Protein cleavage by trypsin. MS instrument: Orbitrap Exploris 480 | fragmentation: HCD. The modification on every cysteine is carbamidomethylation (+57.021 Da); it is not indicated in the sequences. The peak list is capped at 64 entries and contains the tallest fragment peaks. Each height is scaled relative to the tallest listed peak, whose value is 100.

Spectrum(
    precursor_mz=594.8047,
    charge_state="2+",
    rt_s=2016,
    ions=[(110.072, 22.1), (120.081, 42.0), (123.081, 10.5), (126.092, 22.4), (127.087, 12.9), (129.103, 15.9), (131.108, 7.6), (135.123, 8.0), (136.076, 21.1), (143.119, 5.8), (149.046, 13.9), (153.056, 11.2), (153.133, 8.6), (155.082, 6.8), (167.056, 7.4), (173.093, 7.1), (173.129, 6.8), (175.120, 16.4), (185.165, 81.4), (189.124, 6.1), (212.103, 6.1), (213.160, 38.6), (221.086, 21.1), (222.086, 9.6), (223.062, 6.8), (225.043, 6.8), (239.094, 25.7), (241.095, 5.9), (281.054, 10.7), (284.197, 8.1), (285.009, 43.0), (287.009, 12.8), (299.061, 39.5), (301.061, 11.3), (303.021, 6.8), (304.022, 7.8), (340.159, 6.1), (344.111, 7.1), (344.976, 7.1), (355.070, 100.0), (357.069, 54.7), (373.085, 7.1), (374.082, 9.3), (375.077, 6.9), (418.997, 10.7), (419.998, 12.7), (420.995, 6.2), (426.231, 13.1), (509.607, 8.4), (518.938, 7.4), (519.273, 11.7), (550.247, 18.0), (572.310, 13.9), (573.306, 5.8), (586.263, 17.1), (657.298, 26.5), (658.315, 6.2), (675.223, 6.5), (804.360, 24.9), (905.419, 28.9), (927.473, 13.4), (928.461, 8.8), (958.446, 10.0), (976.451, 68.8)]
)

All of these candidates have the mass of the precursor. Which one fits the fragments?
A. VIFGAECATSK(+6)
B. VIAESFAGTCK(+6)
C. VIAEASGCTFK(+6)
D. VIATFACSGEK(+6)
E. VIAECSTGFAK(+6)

VIATFACSGEK(+6), listed as D. The counts of b and y ions that match are 3 for A, 5 for B, 5 for C, 9 for D and 5 for E.

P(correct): 0.99
Ion assignments: imm F at 120.081, y1-H2O at 135.123, y1 at 153.133, a2 at 185.165, b2 at 213.160, b3 at 284.197, y4 at 426.231, y5 at 586.263, y6 at 657.298, y7 at 804.360, y8 at 905.419, y9-H2O at 958.446, y9 at 976.451